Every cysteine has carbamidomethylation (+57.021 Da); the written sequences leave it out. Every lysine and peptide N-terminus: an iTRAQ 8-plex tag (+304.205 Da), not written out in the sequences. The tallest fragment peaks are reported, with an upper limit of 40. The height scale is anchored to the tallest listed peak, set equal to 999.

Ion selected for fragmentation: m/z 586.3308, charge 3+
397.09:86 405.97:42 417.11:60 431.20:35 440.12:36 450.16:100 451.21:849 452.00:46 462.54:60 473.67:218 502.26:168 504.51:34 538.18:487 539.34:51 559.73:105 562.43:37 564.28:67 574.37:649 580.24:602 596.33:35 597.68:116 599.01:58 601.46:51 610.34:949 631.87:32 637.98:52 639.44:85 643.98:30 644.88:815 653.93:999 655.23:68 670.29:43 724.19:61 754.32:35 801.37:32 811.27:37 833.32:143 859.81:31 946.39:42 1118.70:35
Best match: FAFYLGDTSK
How sure: very strong, 99%
Competing matches: none close
Mods: only the fixed ones | Calculated mass: 1755.9657 Da | Mass error: +2.8 ppm | Share of listed intensity explained: 76% | Bonds covered: 7 of 9 | Taxon: Saccharomyces cerevisiae | Measured neutral mass: 1755.971 Da
Assigned peaks: 397.09 y5-H2O++ | 451.21 y1 | 473.67 b5++ | 502.26 b6++ | 538.18 y2 | 539.34 y2 13C | 559.73 b7++ | 580.24 precursor-H2O+++ | 610.34 b8++ | 639.44 y3 | 644.88 b9-H2O++ | 653.93 b9++ | 670.29 b3 | 754.32 y4 | 811.27 y5 | 833.32 b4 | 946.39 b5

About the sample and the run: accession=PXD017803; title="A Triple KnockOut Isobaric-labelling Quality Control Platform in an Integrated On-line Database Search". The origin of the sample is Saccharomyces cerevisiae. Protease used: trypsin. Fragmentation = CID. Fragment masses are of low resolution, good to about 0.5 m/z.